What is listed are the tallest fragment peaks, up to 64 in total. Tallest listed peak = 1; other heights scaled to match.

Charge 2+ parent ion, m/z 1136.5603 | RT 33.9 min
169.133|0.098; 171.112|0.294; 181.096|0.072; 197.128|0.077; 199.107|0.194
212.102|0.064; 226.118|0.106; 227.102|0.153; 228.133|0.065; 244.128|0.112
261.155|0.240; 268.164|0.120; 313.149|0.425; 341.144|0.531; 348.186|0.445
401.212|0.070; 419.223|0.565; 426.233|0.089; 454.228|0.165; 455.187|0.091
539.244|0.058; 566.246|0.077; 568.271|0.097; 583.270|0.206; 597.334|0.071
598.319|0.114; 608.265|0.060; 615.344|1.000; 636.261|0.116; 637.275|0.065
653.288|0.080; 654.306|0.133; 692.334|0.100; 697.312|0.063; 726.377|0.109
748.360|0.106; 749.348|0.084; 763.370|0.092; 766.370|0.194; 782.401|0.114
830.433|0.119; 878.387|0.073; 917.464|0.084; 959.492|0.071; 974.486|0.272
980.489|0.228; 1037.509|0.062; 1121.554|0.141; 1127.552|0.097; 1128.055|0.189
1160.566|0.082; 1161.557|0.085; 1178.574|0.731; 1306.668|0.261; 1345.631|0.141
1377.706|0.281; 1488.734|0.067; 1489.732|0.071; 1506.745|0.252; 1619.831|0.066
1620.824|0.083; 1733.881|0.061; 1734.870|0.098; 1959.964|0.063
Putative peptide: [Acetyl]-GVNPENLEAKGFGSSQPVASNK [0.75]
Observed mass: 2271.106 Da
Ions assigned:
y6+ 615.34
y12+ 1178.57
y4+ 419.22
internal-NPE 341.14
y3+ 348.19
b3+ 313.15
a2+ 171.11
y14+ 1377.71
y10+ 974.49
y13+ 1306.67
y15+ 1506.75
y2+ 261.16
y19++ 980.49
internal-PENLE 583.27
b7+ 766.37
b2+ 199.11
parent-NH3++ 1128.06
internal-PENL 454.23
internal-PE 227.10
y11+ 1121.55
internal-PENLEA 654.31
internal-PVA 268.16
y8+ 830.43
b6-NH3+ 636.26
y6-NH3+ 598.32
y2-NH3+ 244.13
y7-NH3+ 726.38
b7-H2O+ 748.36
internal-QP 226.12
internal-PV-CO 169.13
y17+ 13C 1734.87
parent-H2O++ 1127.55
internal-NPEN 455.19
y12-NH3+ 1161.56
b7-NH3+ 749.35
y9+ 917.46
y16+ 13C 1620.82
y12-H2O+ 1160.57
b6+ 653.29
internal-PV 197.13
b8-NH3+ 878.39
b2-H2O+ 181.10
y6-H2O+ 597.33
y15-NH3+ 1489.73
y4-H2O+ 401.21
y15-H2O+ 1488.73
y16+ 1619.83
internal-NL 228.13
internal-NP 212.10
y19+ 1959.96
y20++ 1037.51
y17+ 1733.88
b5+ 539.24

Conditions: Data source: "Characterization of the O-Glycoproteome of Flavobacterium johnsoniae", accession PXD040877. Organism(s): Flavobacterium johnsoniae UW101. Sample conditions: strain: UW101; extract: SDS-PAGE gel bands, trypsin digest. Digestion was done with trypsin. Instrument for these spectra: Orbitrap Fusion Lumos.